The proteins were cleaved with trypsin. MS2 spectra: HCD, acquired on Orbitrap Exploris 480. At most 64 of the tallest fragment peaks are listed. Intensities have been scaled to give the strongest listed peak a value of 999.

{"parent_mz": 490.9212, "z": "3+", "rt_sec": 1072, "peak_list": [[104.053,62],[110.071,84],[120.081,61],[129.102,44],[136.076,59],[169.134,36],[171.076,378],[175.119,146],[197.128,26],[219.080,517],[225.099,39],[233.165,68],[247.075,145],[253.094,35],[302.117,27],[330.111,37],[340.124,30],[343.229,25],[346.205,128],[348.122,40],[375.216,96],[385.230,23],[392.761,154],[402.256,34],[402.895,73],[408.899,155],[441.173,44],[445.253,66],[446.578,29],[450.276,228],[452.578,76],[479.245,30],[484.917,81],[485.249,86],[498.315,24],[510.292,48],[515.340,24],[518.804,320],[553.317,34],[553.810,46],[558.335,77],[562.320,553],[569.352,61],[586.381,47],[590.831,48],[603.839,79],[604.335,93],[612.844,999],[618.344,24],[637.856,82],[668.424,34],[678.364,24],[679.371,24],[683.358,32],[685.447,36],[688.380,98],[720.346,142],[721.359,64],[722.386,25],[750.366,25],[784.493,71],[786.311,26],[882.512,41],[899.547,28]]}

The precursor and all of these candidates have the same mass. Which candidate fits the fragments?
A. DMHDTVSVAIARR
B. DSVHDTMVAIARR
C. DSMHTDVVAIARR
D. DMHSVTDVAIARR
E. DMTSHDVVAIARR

E
Per candidate, the matched b and y ions number 10 for A, 8 for B, 11 for C, 10 for D and 16 for E.

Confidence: 0.99
Peak labels: 104.053 -> imm(M), 110.071 -> imm(H), 175.119 -> y1, 219.080 -> a2, 225.099 -> int. SH, 247.075 -> b2, 253.094 -> int. HD, 330.111 -> b3-H2O, 340.124 -> int. SHD, 343.229 -> y6++, 348.122 -> b3, 375.216 -> y10+++, 385.230 -> y3-NH3, 392.761 -> y7++, 402.256 -> y3, 408.899 -> y11+++, 441.173 -> int. TSHD, 450.276 -> y8++, 452.578 -> y12+++, 484.917 -> p-H2O+++, 485.249 -> p-NH3+++, 498.315 -> y4-NH3, 510.292 -> y9-NH3++, 515.340 -> y4, 518.804 -> y9++, 553.317 -> y10-H2O++, 553.810 -> y10-NH3++, 562.320 -> y10++, 569.352 -> y5-NH3, 586.381 -> y5, 603.839 -> y11-H2O++, 604.335 -> y11-NH3++, 612.844 -> y11++, 668.424 -> y6-NH3, 678.364 -> y12++, 685.447 -> y6, 786.311 -> b7, 882.512 -> y8-NH3, 899.547 -> y8